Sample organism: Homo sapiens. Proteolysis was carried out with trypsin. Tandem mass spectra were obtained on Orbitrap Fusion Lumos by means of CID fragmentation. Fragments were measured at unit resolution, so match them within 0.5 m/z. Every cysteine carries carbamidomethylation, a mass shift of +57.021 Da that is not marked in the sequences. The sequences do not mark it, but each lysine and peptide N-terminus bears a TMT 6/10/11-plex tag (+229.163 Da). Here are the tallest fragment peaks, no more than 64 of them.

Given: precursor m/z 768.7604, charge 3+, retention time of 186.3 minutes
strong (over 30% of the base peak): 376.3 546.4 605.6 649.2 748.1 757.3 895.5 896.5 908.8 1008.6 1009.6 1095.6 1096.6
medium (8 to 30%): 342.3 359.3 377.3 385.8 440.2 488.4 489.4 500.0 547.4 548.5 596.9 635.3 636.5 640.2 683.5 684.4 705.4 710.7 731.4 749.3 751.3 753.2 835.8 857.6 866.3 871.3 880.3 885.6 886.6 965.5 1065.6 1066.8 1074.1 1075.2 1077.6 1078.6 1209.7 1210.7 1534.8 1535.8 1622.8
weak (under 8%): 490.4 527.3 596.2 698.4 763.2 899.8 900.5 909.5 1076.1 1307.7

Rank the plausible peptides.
{"EEFLFLSPNLDSHGLK": "99%"}

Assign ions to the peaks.
342.3 y4(2+), 359.3 b1, 376.3 y1, 377.3 y1+i, 385.8 y5(2+), 488.4 b2, 489.4 y2, 490.4 y2+i, 500.0 y7(2+), 546.4 y3, 547.4 y3+i, 605.6 y9(2+), 635.3 b3, 649.2 y10(2+), 683.5 y4, 684.4 y4+i, 705.4 y11(2+), 710.7 b10(2+), 763.2 precursor-H2O(3+), 835.8 y13(2+), 880.3 b13(2+), 885.6 y6, 886.6 y6+i, 895.5 b5, 909.5 y14(2+), 1008.6 b6, 1009.6 b6+i, 1077.6 b7-H2O, 1095.6 b7, 1209.7 y9, 1534.8 b11

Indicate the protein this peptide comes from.
Uncharacterized protein C3orf38 (C3orf38, Q5JPI3), residues 208 to 223.

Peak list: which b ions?
b1, b2, b3, b5, b6, b7, b10, b11 and b13.

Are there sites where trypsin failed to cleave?
Missed cleavages: none.